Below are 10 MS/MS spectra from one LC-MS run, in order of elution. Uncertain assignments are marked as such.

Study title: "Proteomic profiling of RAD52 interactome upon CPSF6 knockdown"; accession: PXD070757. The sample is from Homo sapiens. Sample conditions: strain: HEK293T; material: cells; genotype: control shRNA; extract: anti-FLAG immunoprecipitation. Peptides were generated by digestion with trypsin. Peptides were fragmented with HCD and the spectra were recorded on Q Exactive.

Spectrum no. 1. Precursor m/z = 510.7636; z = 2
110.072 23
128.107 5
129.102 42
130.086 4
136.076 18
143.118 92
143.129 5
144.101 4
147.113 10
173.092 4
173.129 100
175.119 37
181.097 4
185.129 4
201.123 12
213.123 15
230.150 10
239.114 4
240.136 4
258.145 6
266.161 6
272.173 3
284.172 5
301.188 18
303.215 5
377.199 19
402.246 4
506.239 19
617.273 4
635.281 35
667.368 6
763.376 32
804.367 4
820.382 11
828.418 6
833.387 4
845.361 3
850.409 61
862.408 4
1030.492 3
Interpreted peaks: 147.11 y1; 377.20 y3; 506.24 y4; 635.28 y5; 763.38 y6; 258.15 b2; 129.10 y1-H2O; 130.09 y1-NH3; 617.27 y5-H2O; 240.14 b2-H2O; 230.15 a2
Sequence: KEKEEETK (99%)
Modifications: none
Calculated mass: 1019.5135 Da
Matched intensity: 28%
Protein match: WASH complex subunit 4 (WASHC4, Q2M389)
Residues: 1148-1155

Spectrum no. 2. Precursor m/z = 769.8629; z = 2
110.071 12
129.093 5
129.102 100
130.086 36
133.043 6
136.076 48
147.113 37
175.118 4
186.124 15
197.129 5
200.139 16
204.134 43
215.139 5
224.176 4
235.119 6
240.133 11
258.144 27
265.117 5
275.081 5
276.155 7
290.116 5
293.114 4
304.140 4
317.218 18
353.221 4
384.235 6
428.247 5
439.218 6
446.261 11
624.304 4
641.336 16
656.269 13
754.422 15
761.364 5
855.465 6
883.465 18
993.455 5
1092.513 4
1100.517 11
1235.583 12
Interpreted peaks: 147.11 y1; 276.16 y2; 439.22 y3; 656.27 y5; 384.24 b3; 641.34 b5; 754.42 b6; 883.47 b7; 1100.52 b9; 129.10 y1-H2O; 130.09 y1-NH3; 258.14 y2-H2O; 624.30 b5-NH3; 200.14 a2; 855.47 a7; 265.12 YE-CO internal; 293.11 YE internal; 133.04 immonium C(cam); 136.08 immonium Y
Sequence: NLRQELEGC[Carbamidomethyl]YEK (90%)
Modifications: carbamidomethylation on C9
Calculated mass: 1537.7195 Da
Matched intensity: 67%
Protein match: Angiomotin (AMOT, Q4VCS5)
Residues: 447-458

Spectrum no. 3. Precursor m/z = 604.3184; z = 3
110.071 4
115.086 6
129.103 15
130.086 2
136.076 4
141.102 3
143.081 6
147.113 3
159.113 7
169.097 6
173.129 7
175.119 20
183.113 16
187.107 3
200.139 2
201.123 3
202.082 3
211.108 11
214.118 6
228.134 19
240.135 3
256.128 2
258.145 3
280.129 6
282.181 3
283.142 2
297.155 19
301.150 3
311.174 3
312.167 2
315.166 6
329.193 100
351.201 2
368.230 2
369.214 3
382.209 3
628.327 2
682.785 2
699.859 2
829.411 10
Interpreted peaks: 175.12 y1; 329.19 y3; 829.41 y8; 628.33 y13++; 228.13 b2; 315.17 b3; 312.17 y3-NH3; 211.11 b2-NH3; 297.16 b3-H2O; 200.14 a2; 115.09 AA-CO internal; 143.08 AA internal; 159.11 SV-CO internal; 169.10 SV-H2O internal; 187.11 SV internal; 202.08 NS internal; 214.12 AAA internal; 240.14 EK-H2O internal; 258.15 EK internal; 283.14 NSV-H2O internal; 301.15 NSV internal
Sequence: LNSVAAAANGLGAEKDPGR (90%)
Modifications: none
Calculated mass: 1809.9333 Da
Matched intensity: 74%
Protein match: Zinc finger protein 703 (ZNF703, Q9H7S9)
Residues: 110-128

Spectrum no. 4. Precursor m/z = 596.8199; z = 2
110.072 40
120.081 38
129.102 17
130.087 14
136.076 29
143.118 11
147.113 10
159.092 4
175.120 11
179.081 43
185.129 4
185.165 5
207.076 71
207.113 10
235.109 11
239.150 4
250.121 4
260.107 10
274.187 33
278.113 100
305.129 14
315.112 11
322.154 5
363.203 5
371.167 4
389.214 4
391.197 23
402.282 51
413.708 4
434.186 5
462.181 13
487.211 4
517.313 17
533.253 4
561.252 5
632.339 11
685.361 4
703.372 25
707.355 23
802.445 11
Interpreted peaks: 175.12 y1; 391.20 y3; 389.21 b3; 632.34 b5; 703.37 b6; 802.45 b7; 487.21 b4-NH3; 685.36 b6-H2O
Sequence: KM[Oxidation]LDKAVSER (90%)
Modifications: oxidation on M2
Calculated mass: 1191.6282 Da
Matched intensity: 13%
Protein match: Histone acetyltransferase p300 (EP300, Q09472)
Residues: 1469-1478

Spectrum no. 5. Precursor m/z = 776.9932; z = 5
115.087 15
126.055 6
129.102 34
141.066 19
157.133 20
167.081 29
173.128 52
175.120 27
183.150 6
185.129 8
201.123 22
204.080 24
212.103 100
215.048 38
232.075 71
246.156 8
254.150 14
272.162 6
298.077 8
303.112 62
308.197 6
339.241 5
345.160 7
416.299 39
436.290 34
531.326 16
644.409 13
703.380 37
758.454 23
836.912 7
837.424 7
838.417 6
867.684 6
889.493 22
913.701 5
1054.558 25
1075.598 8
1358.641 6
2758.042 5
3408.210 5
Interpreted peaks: 175.12 y1; 416.30 y3; 531.33 y4; 644.41 y5; 758.45 y6; 889.49 y7; 1075.60 y9; 836.91 y15++; 1054.56 y19++; 703.38 y19+++; 232.08 b2; 303.11 b3; 204.08 a2; 157.13 AL-CO internal; 173.13 LS-CO internal; 185.13 AL internal; 201.12 LS internal; 212.10 PN internal; 254.15 ALS-H2O internal; 272.16 ALS internal; 308.20 PPI internal; 339.24 PIK internal; 345.16 C[Carbamidomethyl]AL internal; 436.29 PPIK internal
Sequence: AC[Carbamidomethyl]ALSIEESC[Carbamidomethyl]RPGDKVPPIKPNAGEESVMNLDKLR (90%)
Modifications: carbamidomethylation on C2 and carbamidomethylation on C10
Calculated mass: 3879.9281 Da
Matched intensity: 76%
Protein match: Succinate dehydrogenase [ubiquinone] flavoprotein subunit, mitochondrial (SDHA, P31040)
Residues: 466-500

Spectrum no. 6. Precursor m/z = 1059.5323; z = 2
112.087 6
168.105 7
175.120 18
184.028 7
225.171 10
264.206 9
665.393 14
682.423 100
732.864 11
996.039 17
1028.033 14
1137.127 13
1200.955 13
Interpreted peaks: 175.12 y1; 682.42 b6; 665.39 b6-NH3; 112.09 immonium R-NH3
Sequence: RLLALDPM[Oxidation]M[Oxidation]EQEIEEIR (60%)

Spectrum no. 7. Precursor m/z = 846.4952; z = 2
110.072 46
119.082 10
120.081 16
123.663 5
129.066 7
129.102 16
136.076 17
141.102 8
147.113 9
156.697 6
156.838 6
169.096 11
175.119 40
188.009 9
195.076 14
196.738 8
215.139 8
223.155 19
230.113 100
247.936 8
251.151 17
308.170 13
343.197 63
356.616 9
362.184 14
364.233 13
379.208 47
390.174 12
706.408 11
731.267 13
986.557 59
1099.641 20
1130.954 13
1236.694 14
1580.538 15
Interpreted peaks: 175.12 y1; 986.56 y9; 1099.64 y10; 1236.69 y11; 230.11 b2; 343.20 b3; 215.14 LT internal; 223.16 LH-CO internal; 251.15 LH internal; 308.17 HLG internal; 364.23 LLH internal; 110.07 immonium H
Sequence: TQLLHLGLTQGLIER (90%)
Modifications: none
Calculated mass: 1690.9730 Da
Matched intensity: 59%
Protein match: Kelch domain-containing protein 10 (KLHDC10, Q6PID8)
Residues: 426-440

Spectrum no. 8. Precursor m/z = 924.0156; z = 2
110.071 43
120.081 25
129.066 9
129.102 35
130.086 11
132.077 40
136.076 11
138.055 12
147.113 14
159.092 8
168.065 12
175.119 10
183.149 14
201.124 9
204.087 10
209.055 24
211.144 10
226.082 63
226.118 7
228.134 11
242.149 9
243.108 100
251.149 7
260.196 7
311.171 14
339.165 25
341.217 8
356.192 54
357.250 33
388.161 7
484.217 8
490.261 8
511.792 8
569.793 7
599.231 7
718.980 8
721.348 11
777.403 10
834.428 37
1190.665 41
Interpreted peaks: 147.11 y1; 260.20 y2; 357.25 y3; 1190.67 y10; 243.11 b2; 356.19 b3; 129.10 y1-H2O; 130.09 y1-NH3; 226.08 b2-NH3; 339.17 b3-NH3; 183.15 LP-CO internal; 201.12 LS internal; 211.14 LP internal; 228.13 NL internal; 242.15 QL internal; 251.15 HL internal; 388.16 LC[Carbamidomethyl]N internal; 721.35 PVHLC[Carbamidomethyl]N internal; 110.07 immonium H
Sequence: NQLSTLPVHLC[Carbamidomethyl]NLPLK (90%)
Modifications: carbamidomethylation on C11
Calculated mass: 1846.0135 Da
Matched intensity: 64%
Protein match: DISP complex protein LRCH3 (LRCH3, Q96II8)
Residues: 138-153

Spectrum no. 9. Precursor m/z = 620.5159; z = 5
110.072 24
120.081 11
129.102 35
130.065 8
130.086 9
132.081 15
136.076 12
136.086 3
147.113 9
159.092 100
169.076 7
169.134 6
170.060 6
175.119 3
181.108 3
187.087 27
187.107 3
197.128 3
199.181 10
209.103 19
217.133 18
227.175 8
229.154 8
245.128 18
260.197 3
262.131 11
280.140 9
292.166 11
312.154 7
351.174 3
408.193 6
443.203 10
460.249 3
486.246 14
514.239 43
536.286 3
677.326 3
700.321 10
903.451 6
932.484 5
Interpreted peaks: 147.11 y1; 260.20 y2; 903.45 y7; 932.48 y17++; 209.10 b2; 280.14 b3; 443.20 b4; 514.24 b5; 700.32 b6; 129.10 y1-H2O; 130.09 y1-NH3; 262.13 b3-H2O; 181.11 a2; 486.25 a5; 169.13 PV-CO internal; 197.13 PV internal; 199.18 II-CO internal; 217.13 PF-CO internal; 227.18 II internal; 245.13 PF internal; 292.17 YK internal; 312.15 PVD internal; 408.19 PFY internal; 536.29 PFYK internal; 110.07 immonium H; 120.08 immonium F; 136.08 immonium Y; 159.09 immonium W
Sequence: HAAYAWPFYKPVDASALGLHDYHDIIK (90%)
Modifications: none
Calculated mass: 3097.5450 Da
Matched intensity: 83%
Protein match: Bromodomain-containing protein 2 (BRD2, P25440)
Residues: 365-391

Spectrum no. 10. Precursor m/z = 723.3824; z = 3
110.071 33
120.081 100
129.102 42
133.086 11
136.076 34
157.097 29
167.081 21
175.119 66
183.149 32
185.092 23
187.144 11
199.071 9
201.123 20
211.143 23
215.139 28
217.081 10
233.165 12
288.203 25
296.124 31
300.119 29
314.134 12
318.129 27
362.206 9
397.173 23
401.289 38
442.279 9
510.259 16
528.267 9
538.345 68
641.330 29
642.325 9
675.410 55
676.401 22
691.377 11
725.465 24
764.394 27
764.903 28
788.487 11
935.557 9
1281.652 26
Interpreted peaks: 175.12 y1; 288.20 y2; 401.29 y3; 538.35 y4; 675.41 y5; 788.49 y6; 935.56 y7; 1281.65 y10; 641.33 y10++; 764.39 y12++; 211.14 b2; 528.27 b5; 510.26 b5-H2O; 183.15 a2; 129.10 VG-CO internal; 157.10 VG internal; 167.08 PS-H2O internal; 185.09 PS internal; 187.14 TI-CO internal; 199.07 SE-H2O internal; 215.14 TI internal; 217.08 SE internal; 296.12 PSE-H2O internal; 300.12 SET-H2O internal; 314.13 PSE internal; 318.13 SET internal; 362.21 TIF internal; 110.07 immonium H; 120.08 immonium F; 764.90 y12++ isotope
Sequence: LPSETIFVGC[Carbamidomethyl]EFLHHLLR (99%)
Modifications: carbamidomethylation on C10
Calculated mass: 2167.1248 Da
Matched intensity: 83%
Protein match: Gem-associated protein 4 (GEMIN4, P57678)
Residues: 308-325